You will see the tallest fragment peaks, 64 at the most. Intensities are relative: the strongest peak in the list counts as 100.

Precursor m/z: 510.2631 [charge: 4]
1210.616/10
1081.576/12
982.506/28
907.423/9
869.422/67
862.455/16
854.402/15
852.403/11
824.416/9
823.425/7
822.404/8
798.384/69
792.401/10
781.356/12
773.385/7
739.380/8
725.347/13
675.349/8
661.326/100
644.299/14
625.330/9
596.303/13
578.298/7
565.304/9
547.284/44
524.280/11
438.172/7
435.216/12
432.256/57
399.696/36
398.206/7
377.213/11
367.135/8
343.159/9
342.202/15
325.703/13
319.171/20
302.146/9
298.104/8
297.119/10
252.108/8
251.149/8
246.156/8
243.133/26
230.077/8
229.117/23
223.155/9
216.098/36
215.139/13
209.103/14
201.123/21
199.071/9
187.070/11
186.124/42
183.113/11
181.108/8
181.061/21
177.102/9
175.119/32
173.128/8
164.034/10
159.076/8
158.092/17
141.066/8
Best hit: SQQGEGKIEVIAHNDLSGR (confidence 0.99)
Theoretical neutral mass: 2037.0239 Da
Precursor error: -0.3 ppm
From protein: 60S ribosomal protein L22 (MMYC01_206214, A0A175VVU1)
Position in protein: 63-81
Species: Madurella mycetomatis
Observed mass: 2037.023 Da
Peptide ends: one end was not made by the enzyme
Order not fixed by the main ion series: S1-Q2, Q3-I8, S17-G18
Peaks accounted for: 175.12 -> y1, 319.17 -> y3, 432.26 -> y4, 547.28 -> y5, 661.33 -> y6, 798.38 -> y7, 399.70 -> y7^2, 869.42 -> y8, 435.22 -> y8^2, 982.51 -> y9, 1081.58 -> y10, 1210.62 -> y11, 216.10 -> b2, 158.09 -> y1-17, 302.15 -> y3-17, 644.30 -> y6-17, 781.36 -> y7-17, 852.40 -> y8-17, 199.07 -> b2-17, 159.08 -> int. GE-28, 173.13 -> int. LS-28, 181.11 -> int. AH-28, 183.11 -> int. LS-18, 186.12 -> int. GK, 187.07 -> int. GE, 201.12 -> int. LS, 209.10 -> int. AH, 215.14 -> int. IE-28, 229.12 -> int. EV, 230.08 -> int. ND, 243.13 -> int. IE, 252.11 -> int. HN, 342.20 -> int. IEV, 343.16 -> int. NDL, 367.14 -> int. HND, 438.17 -> int. AHND

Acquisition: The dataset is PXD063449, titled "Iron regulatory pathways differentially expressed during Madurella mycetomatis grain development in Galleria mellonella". Sample source (organism): Madurella mycetomatis. Mycelia grown 7 days in iron-deplete medium, ground in liquid nitrogen, SDS lysis, FASP tryptic digest; 250 ng peptides on Dionex RSLCnano with Q Exactive, 2 h 13 min gradient, Top15 DDA; Proteome Discoverer search. Recorded for this sample: strain: MM55; material: mycelia; treatment: iron limitation; time: 7 days; medium: iron-deplete yeast nitrogen base with glucose and glutamine, pH 6.5; extract: SDS lysate, FASP tryptic digest. Proteins were digested with trypsin. Mass spectrometer: Q Exactive. Fragmentation method: HCD.